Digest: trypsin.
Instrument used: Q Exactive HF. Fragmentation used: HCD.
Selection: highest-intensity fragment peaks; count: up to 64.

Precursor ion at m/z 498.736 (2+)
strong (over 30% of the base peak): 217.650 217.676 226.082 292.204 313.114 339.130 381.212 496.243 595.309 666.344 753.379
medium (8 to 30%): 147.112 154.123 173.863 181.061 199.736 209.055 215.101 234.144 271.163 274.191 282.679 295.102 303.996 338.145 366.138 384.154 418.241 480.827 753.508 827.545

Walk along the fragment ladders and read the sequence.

The precursor, m/z 498.736 with charge state 2+, has neutral mass 995.457 Da.

For the y series, read from the C-terminus and start from water plus a proton (19.018):
y1 147.112: +128.094 = K
y2 234.144: +87.032 = S
y3 381.212: +147.068 = F
y4 496.243: +115.031 = D
y5 595.309: +99.066 = V
y6 666.344: +71.035 = A
y7 753.379: +87.035 = S
From the last y ion to the whole peptide (MH+): 243.09 = possibly D + Q, or E + N, or G + W (order not shown)

Together the steps give [gap 243.09]SAVDFSK, with each open stretch written as its mass.

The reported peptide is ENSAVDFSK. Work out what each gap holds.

The gap of 243.09 is EN, calculated 243.086.
Its calculated mass is 995.456 Da, and the precursor gives 995.457.

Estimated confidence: almost certain, 99%
Annotation: 147.112 y1; 234.144 y2; 381.212 y3; 496.243 y4; 595.309 y5; 666.344 y6; 753.379 y7; 226.082 b2-18; 313.114 b3-18; 384.154 b4-18; 215.101 VD internal